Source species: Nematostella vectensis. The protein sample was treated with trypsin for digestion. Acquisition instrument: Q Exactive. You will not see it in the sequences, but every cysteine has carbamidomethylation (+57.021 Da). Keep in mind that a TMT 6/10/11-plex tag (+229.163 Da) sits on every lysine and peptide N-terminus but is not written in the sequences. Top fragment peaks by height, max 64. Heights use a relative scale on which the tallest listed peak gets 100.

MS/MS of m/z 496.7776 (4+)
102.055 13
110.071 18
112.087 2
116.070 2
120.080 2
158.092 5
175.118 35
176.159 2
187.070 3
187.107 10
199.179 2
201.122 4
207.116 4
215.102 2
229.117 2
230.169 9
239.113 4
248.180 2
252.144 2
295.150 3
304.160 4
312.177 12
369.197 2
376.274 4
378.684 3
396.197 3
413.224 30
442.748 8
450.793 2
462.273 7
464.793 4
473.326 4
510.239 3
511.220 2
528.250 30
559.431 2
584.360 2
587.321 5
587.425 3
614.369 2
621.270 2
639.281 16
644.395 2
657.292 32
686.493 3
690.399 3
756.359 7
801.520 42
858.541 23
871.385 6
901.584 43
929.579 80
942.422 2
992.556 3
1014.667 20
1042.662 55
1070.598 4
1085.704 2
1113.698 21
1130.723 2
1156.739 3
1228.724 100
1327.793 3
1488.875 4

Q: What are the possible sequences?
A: KVDGALAN(+0.98)VEDTHR, near certain, 99%

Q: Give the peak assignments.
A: 102.055 = immonium E; 110.071 = immonium H; 112.087 = immonium R-17; 158.092 = y1-17; 175.118 = y1; 187.070 = int. AN(+0.98); 187.107 = int. VD-28; 201.122 = int. VE-28; 207.116 = y3^2+; 215.102 = int. VD; 229.117 = int. VE; 230.169 = intact tag; 239.113 = int. TH; 295.150 = y2-17; 312.177 = y2; 378.684 = y6^2+; 396.197 = y3-17; 413.224 = y3; 510.239 = y4-18; 511.220 = y4-17; 528.250 = y4; 559.431 = a1; 587.425 = b1; 639.281 = y5-18; 657.292 = y5; 686.493 = b2; 756.359 = y6; 801.520 = b3; 858.541 = b4; 871.385 = y7; 901.584 = a5; 929.579 = b5; 942.422 = y8; 1014.667 = a6; 1042.662 = b6; 1085.704 = a7; 1113.698 = b7; 1228.724 = b8; 1327.793 = b9

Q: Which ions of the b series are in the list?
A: b1, b2, b3, b4, b5, b6, b7, b8 and b9.